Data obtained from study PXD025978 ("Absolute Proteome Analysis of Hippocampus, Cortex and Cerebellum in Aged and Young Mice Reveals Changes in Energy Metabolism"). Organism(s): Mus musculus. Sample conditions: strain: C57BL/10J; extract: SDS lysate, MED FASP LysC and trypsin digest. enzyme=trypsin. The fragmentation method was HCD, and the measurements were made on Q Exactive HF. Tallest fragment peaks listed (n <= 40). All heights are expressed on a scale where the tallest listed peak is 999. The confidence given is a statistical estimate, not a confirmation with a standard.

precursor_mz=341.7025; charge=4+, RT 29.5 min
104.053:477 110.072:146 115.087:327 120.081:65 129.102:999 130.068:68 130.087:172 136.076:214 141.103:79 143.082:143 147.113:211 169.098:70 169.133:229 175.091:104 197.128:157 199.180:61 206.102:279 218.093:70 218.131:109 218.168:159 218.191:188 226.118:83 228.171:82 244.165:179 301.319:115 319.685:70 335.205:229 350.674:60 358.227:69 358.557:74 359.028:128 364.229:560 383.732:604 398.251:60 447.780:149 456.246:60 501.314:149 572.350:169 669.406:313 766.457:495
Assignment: MAAPVKPPATRPK, probability 99%
Molecular formula: C61H106N18O15S
Monoisotopic mass: 1362.7806 Da
Precursor error: +0.2 ppm
Share of listed intensity explained: 74%
Backbone bonds with an ion: 8 of 12
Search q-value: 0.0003
Source protein: SLIT-ROBO Rho GTPase-activating protein 2 (Srgap2, Q91Z67)
Position in protein: 1030-1042
Precursor neutral mass: 1362.781 Da
Labelled peaks:
129.102 y1-H2O+
383.732 y7++
364.229 y10+++
766.457 y7+
104.053 imm. M
115.087 internal-AA-CO
669.406 y6+
169.133 internal-PV-CO
335.205 y6++
147.113 y1+
244.165 y2+
130.087 y1-NH3+
572.350 y5+
197.128 internal-PV
501.314 y4+
447.780 y8++
143.082 internal-AA
175.091 a2+
228.171 internal-VK
141.103 internal-AP-CO
169.098 internal-AP